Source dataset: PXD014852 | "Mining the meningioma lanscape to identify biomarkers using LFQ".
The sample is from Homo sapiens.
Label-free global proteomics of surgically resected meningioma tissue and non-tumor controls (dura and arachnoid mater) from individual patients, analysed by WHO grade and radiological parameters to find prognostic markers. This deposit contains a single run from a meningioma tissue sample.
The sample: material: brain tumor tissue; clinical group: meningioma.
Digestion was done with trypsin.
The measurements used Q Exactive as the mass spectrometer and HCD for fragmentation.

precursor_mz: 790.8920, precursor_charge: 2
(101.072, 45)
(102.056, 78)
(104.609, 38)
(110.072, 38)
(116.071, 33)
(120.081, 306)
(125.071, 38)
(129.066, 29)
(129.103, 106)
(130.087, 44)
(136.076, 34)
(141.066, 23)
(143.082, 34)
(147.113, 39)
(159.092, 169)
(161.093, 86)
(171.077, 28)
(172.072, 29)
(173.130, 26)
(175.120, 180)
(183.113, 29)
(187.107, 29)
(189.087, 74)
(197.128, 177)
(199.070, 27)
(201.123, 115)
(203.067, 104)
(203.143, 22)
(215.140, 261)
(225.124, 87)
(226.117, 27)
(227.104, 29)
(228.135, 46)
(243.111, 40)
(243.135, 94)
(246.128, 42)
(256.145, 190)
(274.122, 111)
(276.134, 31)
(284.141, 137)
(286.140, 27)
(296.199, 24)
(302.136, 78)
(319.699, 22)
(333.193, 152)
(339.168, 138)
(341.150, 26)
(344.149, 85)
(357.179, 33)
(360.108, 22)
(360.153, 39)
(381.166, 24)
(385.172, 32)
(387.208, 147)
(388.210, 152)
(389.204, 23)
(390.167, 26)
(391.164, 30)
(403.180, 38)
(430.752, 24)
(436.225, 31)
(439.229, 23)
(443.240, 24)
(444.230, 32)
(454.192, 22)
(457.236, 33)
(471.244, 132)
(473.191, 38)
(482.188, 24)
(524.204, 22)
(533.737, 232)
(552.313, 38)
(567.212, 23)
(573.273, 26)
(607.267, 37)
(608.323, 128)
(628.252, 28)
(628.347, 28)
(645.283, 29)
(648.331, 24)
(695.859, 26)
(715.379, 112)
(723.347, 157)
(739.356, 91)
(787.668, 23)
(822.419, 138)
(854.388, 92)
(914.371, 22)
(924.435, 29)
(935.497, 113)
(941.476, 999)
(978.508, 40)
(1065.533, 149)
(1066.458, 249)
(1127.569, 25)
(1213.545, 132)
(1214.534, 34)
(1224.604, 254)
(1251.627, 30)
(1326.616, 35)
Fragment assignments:
175.120 y1
439.229 y3
552.313 y4
715.379 y5
941.476 y7
471.244 y7^2+
1127.569 y8
1224.604 y9
243.135 b2
357.179 b3
924.435 y7-NH3
225.124 b2-H2O
339.168 b3-H2O
436.225 b4-H2O
102.056 a1
215.140 a2
390.167 internal-PEY
136.076 immonium Y
159.092 immonium W
Possible identities:
1. ELNPWPEYIYTR	98%
PTMs: none
Bonds covered: 8 of 11
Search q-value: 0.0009
Neutral mass: 1579.769 Da
Cleavage: one end was not made by the enzyme
Probable co-eluting peptide: SDVTNQLVDFQWK, 2+, precursor 790.39. Ions: y1 147.113, b2 203.067, b3 302.136, y2 333.193, y4 608.323, b6 645.283, y5 723.347, y6 822.419, y7 935.497